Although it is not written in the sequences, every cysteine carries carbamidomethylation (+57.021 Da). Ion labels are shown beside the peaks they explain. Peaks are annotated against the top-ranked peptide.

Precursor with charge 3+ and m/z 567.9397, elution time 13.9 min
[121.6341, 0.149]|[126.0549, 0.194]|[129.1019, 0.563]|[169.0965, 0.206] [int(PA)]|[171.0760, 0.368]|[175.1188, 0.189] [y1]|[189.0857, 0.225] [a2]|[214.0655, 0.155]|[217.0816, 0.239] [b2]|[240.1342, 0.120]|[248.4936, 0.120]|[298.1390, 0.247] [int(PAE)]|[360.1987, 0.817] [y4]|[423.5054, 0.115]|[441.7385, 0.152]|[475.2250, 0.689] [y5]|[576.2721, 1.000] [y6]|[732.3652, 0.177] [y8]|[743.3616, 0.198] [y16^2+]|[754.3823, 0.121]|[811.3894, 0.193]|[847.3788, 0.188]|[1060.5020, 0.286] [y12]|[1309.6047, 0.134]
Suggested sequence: ESPAEKGGVDGVTN(deam)GGAR
Estimated probability: 90%
Other possibilities: -
Formula: C68H112N22O29; Precursor mass error: +0.4 ppm; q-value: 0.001; Source protein: Uncharacterized protein (ASPBRDRAFT_119451, A0A1L9USW0); Observed mass: 1700.797 Da; Stretches of unproven order: E1-S2, P3-K6, G7-D10, G11-V12, G15-A17

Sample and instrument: Organism: Aspergillus brasiliensis CBS 101740. Sample details: strain: CBS 101740; material: conidia; treatment: untreated control; dose: 0 J/cm2. Cleaved with trypsin. Measurements were performed with Q Exactive HF as the instrument.